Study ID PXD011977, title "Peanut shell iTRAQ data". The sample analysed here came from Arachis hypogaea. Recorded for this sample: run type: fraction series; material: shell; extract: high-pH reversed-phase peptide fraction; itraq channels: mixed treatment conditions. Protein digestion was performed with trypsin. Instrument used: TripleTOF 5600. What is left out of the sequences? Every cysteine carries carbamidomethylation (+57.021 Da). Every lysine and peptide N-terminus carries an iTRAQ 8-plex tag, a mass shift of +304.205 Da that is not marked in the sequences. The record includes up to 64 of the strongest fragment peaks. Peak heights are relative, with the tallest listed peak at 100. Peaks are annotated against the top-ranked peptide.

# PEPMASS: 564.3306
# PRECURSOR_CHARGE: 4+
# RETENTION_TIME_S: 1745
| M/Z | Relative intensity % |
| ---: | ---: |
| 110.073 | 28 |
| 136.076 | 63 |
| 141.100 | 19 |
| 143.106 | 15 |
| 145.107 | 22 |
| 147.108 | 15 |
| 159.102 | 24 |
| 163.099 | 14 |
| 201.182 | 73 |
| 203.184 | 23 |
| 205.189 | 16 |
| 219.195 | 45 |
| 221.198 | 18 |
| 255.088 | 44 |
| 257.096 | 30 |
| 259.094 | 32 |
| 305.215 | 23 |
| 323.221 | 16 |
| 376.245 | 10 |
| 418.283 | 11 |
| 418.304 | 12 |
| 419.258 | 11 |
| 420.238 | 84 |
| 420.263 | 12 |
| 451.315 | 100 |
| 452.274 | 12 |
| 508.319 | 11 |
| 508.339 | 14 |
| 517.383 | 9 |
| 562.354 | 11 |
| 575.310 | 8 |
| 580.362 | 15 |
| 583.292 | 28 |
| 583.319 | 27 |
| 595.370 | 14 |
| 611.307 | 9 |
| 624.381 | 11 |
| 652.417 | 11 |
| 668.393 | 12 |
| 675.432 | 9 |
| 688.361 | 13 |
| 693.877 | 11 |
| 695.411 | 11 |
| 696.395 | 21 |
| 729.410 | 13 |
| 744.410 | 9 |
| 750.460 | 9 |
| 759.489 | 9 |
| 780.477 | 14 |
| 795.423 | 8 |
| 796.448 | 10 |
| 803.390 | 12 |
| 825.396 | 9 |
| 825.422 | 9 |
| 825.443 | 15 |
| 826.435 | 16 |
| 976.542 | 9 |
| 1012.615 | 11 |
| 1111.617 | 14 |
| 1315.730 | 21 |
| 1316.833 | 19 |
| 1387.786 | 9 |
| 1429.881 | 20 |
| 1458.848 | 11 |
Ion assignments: {"y1 +K": 451.315, "y2 +G": 508.339, "y3 +S": 595.370, "y11": 1429.881, "b1 +D": 420.238, "b2 +Y": 583.292, "b3 +L": 696.395, "b4 +E": 825.422, "b10-NH3++": 729.410, "a3": 668.393, "Imm-Y": 136.076}
Match: DYLELALRPVQGSGK
Match probability: 99%
Other possibilities: n/a
Modified residues: only the fixed ones; Chemical formula: C87[13C]14H168N26[15N]2O29; Calculated mass: 2253.2942 Da; Precursor error: -0.4 ppm; Bonds covered: 7 of 14; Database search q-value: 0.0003; Measured neutral mass: 2253.293 Da